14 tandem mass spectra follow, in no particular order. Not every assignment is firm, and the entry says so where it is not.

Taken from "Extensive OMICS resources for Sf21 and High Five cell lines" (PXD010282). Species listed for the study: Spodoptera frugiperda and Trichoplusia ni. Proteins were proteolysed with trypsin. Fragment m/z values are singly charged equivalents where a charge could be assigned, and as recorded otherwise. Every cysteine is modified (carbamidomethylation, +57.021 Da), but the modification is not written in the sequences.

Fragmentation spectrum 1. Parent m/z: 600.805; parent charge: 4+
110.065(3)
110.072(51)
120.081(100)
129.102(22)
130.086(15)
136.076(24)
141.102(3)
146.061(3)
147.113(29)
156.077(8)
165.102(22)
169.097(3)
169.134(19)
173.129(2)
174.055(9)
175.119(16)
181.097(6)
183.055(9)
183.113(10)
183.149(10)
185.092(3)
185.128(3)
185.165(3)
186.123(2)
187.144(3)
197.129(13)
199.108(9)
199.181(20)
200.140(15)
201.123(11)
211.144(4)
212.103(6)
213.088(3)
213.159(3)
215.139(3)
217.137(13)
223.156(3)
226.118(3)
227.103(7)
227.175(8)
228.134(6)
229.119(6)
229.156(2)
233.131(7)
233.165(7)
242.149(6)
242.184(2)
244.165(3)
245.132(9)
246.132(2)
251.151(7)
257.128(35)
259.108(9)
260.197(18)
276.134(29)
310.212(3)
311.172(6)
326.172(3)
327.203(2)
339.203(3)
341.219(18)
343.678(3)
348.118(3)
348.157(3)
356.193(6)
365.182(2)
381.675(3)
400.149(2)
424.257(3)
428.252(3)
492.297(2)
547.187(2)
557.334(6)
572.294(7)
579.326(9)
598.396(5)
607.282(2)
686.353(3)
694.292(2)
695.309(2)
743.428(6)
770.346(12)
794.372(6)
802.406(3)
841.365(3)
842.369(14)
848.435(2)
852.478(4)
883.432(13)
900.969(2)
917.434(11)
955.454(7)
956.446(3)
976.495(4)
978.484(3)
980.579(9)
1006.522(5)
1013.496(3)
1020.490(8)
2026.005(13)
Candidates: unidentified
Neutral mass: 2399.191 Da

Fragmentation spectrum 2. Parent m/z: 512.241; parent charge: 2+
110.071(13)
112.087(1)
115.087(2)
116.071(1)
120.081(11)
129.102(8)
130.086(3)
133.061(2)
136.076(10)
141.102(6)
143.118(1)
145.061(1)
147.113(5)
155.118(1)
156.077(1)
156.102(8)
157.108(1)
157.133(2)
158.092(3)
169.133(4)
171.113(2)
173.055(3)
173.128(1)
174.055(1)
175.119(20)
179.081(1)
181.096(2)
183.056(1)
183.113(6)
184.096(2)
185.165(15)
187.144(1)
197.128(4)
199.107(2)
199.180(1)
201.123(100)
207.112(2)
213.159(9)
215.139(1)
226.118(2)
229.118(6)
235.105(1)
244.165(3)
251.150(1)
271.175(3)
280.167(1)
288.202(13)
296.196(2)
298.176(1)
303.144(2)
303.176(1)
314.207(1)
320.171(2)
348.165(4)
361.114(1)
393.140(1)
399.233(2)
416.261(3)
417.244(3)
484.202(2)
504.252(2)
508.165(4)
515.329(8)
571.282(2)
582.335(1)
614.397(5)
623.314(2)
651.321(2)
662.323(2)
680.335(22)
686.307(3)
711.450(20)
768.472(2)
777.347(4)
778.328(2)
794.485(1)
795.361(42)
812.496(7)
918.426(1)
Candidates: unknown
Neutral mass: 1022.467 Da

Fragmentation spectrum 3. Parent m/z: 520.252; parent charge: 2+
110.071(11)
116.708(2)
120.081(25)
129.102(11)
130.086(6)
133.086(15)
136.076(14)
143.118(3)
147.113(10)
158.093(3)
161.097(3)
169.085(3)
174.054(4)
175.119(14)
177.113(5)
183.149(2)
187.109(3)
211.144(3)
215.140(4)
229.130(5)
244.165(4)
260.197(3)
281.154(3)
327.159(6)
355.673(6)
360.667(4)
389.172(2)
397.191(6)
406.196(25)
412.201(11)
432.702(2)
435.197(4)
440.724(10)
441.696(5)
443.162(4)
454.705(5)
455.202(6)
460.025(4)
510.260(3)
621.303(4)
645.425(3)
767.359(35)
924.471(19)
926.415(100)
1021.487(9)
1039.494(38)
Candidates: no confident match
Neutral mass: 1038.489 Da

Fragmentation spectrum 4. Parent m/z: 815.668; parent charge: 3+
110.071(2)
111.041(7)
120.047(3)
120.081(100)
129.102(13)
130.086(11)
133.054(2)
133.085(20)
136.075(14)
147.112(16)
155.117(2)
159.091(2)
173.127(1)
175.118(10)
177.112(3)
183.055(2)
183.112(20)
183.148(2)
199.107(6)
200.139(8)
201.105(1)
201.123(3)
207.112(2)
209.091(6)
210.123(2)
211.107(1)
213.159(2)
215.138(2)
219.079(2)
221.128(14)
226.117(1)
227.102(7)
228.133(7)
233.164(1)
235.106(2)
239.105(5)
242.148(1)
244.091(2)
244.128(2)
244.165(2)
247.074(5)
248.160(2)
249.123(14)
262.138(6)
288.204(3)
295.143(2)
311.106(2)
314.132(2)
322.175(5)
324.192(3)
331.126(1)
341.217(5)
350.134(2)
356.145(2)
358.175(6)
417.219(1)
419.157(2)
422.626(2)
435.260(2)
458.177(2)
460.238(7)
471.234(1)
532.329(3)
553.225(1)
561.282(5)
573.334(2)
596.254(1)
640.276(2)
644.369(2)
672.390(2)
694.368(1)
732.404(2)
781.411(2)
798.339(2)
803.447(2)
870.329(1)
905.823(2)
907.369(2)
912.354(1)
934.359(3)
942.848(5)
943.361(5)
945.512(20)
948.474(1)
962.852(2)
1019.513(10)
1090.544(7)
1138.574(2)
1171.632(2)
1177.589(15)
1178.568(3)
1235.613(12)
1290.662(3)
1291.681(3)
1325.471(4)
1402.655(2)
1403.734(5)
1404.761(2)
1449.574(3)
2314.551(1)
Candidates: none found
Neutral mass: 2443.982 Da

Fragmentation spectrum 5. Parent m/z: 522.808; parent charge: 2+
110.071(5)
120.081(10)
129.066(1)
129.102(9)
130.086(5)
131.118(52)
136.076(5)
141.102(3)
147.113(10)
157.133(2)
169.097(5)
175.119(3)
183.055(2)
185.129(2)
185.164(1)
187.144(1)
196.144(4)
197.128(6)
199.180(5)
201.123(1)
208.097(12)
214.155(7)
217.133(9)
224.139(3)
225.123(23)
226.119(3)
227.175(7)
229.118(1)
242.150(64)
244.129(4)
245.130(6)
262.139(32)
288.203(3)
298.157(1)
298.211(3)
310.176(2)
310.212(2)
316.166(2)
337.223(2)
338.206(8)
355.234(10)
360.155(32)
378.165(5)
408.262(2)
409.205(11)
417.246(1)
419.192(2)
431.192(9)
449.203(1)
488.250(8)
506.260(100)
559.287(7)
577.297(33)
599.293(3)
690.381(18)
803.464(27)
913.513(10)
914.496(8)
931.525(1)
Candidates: {"LQLLAPFDK": "99%"}
Bonds covered: 8 of 8
Neutral mass: 1043.601 Da
Residues whose order the peaks leave open: none
Fragment annotation:
506.260	y4
242.150	b2
577.297	y5
360.155	int PFD
262.139	y2
803.464	y7
225.123	b2-NH3
690.381	y6
409.205	y3
913.513	y8-H2O
355.234	b3
147.113	y1
120.081	Imm-F
217.133	int PF-CO
129.102	y1-H2O
431.192	int APFD
914.496	y8-NH3
488.250	y4-H2O
338.206	b3-NH3
227.175	int LL
214.155	a2
559.287	y5-H2O
245.130	int PF
199.180	int LL-CO
130.086	y1-NH3
169.097	int AP
244.129	y2-H2O
141.102	int AP-CO
224.139	b2-H2O
298.211	int LLA
316.166	int APF
185.129	int LA
157.133	int LA-CO
337.223	b3-H2O
931.525	y8

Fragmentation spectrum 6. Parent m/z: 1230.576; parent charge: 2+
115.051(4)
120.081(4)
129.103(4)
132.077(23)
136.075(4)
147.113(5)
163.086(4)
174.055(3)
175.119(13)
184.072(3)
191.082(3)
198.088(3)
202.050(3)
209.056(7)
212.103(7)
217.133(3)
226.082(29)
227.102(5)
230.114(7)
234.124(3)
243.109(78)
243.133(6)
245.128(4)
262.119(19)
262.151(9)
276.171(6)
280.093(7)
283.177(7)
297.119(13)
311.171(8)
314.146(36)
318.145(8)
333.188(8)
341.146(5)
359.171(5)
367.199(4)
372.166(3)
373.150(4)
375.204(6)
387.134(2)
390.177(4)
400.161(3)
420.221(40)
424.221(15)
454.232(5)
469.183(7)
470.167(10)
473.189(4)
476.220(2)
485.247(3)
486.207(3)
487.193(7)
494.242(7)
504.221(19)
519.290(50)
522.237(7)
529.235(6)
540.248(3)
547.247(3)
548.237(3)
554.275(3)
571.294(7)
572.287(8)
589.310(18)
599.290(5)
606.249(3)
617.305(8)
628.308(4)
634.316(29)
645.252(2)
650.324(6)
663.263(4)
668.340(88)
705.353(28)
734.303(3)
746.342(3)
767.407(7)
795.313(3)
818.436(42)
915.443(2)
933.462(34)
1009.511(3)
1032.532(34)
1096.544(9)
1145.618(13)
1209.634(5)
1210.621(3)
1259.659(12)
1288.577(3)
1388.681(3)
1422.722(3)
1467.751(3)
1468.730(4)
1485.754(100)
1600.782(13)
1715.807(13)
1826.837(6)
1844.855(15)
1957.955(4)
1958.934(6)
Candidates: unidentified
Neutral mass: 2459.137 Da

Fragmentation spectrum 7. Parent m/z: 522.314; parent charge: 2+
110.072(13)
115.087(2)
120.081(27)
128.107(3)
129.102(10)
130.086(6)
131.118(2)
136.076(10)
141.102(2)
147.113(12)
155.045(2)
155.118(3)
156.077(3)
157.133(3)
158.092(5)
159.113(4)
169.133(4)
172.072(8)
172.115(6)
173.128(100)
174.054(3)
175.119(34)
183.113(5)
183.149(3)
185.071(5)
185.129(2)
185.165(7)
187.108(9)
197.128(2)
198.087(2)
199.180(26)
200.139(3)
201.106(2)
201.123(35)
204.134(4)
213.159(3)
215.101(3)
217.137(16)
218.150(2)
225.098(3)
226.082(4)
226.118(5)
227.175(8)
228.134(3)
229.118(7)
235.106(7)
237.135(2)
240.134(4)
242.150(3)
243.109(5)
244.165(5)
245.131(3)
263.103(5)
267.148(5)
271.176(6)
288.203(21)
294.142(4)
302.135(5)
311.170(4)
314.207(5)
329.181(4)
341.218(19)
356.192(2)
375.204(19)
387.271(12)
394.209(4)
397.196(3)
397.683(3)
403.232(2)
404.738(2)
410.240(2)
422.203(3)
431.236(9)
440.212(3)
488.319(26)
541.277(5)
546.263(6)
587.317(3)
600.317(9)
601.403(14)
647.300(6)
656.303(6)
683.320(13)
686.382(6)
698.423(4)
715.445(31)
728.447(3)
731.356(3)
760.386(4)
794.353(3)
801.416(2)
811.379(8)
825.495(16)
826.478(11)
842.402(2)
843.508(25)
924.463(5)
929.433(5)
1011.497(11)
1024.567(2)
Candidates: {"SLQNLTVLR": "99%"}
Bonds covered: 7 of 8
Neutral mass: 1042.613 Da
Residues whose order the peaks leave open: S1-L2
Fragment annotation:
173.128	a2
201.123	b2
175.119	y1
715.445	y6
488.319	y4
843.508	y7
288.203	y2
825.495	y7-H2O
601.403	y5
387.271	y3
826.478	y7-NH3
185.165	int VL-CO
271.176	y2-NH3
183.113	b2-H2O
243.109	int QN
314.207	int LTV
158.092	y1-NH3
311.170	b3-H2O
329.181	b3
698.423	y6-NH3
200.139	int NL-CO
242.150	int LQ
228.134	int NL
213.159	int VL
356.192	int LQN

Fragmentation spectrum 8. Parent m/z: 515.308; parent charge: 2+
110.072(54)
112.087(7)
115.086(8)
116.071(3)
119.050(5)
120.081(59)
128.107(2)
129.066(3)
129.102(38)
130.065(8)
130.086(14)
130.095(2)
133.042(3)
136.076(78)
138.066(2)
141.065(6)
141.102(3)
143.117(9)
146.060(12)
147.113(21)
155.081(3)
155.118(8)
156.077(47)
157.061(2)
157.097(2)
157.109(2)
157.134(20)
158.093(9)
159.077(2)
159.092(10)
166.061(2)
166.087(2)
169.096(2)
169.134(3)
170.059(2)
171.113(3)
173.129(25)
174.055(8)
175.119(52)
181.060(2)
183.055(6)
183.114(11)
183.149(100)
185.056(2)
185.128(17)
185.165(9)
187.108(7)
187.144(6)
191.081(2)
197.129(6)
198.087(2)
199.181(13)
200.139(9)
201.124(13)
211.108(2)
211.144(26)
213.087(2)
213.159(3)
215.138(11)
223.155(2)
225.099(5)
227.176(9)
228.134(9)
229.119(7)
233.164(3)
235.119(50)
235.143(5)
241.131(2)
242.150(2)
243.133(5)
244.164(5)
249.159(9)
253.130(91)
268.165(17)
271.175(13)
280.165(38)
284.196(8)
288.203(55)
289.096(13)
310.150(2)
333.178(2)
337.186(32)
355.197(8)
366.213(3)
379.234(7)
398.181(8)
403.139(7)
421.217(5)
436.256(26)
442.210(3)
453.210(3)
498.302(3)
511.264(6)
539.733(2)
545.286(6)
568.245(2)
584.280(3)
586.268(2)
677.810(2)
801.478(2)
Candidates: no reliable match
Neutral mass: 1028.601 Da

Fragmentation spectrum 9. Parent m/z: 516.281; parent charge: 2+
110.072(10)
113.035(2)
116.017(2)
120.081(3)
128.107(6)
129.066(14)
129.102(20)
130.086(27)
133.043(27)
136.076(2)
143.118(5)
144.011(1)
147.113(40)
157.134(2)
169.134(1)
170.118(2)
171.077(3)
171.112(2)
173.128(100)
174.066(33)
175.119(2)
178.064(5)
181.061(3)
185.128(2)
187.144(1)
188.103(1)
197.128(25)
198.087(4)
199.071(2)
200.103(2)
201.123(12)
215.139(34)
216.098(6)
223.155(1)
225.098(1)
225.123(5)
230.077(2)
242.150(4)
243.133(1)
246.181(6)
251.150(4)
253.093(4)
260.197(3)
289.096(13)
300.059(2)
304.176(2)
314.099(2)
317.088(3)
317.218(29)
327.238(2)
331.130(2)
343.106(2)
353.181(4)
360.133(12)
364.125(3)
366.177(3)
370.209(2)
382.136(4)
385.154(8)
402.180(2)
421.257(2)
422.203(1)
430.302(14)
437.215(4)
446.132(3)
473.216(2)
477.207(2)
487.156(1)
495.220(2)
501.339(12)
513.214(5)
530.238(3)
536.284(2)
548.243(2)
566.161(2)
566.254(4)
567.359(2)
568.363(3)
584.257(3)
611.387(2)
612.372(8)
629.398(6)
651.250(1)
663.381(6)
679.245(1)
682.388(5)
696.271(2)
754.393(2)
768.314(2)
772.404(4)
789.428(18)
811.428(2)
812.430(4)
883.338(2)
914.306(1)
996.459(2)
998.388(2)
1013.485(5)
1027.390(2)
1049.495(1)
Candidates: {"EICQAIGIK": "99%"}
Bonds covered: 7 of 8
Neutral mass: 1030.547 Da
Residues whose order the peaks leave open: E1-I2
Fragment annotation:
147.113	y1
215.139	a2
317.218	y3
130.086	y1-NH3
133.043	Imm-C(cam)
129.102	y1-H2O
789.428	y7
430.302	y4
501.339	y5
360.133	int CQA
385.154	b3-H2O
612.372	y6-NH3
629.398	y6
513.214	b4-H2O
225.123	b2-H2O
772.404	y7-NH3
242.150	int AIG
260.197	y2
473.216	int ICQA
402.180	int ICQ
370.209	int QAIG
243.133	b2

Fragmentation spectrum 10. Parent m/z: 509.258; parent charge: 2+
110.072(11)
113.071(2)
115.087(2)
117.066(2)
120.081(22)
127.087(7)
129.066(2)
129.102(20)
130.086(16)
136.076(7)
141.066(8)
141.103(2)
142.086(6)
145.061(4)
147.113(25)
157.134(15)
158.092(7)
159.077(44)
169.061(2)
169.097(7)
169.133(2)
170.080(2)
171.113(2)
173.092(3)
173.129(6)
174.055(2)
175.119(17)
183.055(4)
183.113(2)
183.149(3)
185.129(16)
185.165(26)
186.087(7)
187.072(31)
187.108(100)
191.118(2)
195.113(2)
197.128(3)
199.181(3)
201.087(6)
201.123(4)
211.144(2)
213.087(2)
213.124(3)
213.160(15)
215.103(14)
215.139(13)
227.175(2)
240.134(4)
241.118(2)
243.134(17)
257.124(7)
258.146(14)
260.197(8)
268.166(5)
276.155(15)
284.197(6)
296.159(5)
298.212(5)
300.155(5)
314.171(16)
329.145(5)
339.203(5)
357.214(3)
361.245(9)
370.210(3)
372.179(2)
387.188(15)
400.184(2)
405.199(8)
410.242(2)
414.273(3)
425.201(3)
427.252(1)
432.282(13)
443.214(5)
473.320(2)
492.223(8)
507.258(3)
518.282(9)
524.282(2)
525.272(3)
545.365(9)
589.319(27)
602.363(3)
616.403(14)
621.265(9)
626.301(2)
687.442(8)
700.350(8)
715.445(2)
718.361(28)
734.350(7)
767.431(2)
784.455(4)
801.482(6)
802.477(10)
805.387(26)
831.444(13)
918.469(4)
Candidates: {"DALEALEEK": "98%"}
Bonds covered: 7 of 8
Neutral mass: 1016.501 Da
Residues whose order the peaks leave open: D1-A2
Fragment annotation:
159.077	a2
187.072	b2
718.361	y6
589.319	y5
147.113	y1
129.102	y1-H2O
314.171	int ALE
130.086	y1-NH3
276.155	y2
387.188	y3-H2O
258.146	y2-H2O
831.444	y7
518.282	y4
700.350	y6-H2O
405.199	y3
300.155	b3
443.214	int EALE
296.159	int ALE-H2O
372.179	int LEE
169.061	b2-H2O
427.252	int LEAL

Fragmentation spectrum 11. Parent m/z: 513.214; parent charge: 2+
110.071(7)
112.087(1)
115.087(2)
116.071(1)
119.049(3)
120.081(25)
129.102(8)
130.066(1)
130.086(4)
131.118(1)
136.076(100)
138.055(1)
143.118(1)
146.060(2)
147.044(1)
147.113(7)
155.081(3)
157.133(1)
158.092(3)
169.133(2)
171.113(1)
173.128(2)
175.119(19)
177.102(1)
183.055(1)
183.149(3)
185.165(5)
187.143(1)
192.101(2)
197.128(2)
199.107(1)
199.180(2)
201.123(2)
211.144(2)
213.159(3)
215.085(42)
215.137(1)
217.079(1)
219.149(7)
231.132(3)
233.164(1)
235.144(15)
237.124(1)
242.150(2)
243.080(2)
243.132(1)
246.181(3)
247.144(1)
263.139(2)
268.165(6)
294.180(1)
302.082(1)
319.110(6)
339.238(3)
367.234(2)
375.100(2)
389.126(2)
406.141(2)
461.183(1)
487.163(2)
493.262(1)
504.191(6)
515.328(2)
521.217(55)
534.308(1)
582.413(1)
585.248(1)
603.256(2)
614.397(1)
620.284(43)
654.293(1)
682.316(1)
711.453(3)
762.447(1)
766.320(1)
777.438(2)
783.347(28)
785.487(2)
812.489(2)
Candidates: none found
Neutral mass: 1024.413 Da

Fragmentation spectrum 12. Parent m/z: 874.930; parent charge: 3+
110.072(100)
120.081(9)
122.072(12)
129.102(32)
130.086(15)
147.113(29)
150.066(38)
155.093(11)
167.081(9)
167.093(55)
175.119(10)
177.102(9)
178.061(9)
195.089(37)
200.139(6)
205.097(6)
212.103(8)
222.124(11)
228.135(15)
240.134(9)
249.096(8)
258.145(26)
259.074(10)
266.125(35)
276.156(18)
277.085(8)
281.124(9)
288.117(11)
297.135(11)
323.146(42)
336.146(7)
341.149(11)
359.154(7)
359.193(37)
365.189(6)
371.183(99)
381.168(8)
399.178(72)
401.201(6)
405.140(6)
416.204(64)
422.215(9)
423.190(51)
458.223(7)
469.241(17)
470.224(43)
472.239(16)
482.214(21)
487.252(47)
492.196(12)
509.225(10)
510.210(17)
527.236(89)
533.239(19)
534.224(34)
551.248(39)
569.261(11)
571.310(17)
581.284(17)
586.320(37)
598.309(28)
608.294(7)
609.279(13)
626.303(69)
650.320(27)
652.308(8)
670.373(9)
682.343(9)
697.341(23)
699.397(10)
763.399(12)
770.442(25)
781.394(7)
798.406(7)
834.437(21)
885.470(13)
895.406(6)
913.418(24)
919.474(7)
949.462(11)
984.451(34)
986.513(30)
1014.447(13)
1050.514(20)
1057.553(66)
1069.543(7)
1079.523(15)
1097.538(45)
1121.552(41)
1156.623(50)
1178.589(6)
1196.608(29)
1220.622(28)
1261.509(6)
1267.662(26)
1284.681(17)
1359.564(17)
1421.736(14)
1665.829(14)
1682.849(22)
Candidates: none found
Neutral mass: 2621.768 Da

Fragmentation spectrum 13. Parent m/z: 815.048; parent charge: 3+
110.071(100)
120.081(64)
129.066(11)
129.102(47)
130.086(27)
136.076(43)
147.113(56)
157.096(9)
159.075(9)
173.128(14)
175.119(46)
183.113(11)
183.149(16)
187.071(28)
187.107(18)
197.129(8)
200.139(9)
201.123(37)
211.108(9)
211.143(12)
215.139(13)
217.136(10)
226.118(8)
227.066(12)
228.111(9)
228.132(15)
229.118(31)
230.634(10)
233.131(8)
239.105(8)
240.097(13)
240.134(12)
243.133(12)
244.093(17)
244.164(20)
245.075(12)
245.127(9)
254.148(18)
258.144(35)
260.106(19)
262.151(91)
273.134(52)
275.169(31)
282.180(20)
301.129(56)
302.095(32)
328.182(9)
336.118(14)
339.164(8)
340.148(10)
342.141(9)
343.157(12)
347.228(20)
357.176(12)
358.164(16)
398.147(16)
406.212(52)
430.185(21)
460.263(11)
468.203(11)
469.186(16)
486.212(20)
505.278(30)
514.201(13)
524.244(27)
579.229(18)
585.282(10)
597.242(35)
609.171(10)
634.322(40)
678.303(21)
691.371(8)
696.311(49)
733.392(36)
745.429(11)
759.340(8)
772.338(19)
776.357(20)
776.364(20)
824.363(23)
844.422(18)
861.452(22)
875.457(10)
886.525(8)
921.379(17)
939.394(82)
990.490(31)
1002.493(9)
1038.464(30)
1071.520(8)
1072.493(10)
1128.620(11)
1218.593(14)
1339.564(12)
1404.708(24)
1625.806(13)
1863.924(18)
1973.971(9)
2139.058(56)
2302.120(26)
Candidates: unknown
Neutral mass: 2442.122 Da

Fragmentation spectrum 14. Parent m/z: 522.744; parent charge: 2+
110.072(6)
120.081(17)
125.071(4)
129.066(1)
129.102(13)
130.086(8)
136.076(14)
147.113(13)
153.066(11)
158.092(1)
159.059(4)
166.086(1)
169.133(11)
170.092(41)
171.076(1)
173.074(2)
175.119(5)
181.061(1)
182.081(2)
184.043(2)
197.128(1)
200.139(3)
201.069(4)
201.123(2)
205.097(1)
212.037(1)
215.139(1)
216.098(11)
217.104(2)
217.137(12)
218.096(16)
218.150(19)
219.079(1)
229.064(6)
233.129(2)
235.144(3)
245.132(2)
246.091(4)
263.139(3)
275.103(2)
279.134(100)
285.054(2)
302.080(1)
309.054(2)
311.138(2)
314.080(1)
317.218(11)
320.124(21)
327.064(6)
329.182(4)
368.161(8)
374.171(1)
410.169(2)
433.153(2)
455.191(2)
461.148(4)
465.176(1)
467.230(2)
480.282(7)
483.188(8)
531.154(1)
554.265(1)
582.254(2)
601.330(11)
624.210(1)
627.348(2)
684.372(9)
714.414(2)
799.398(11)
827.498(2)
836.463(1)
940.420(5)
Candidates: none found
Neutral mass: 1043.473 Da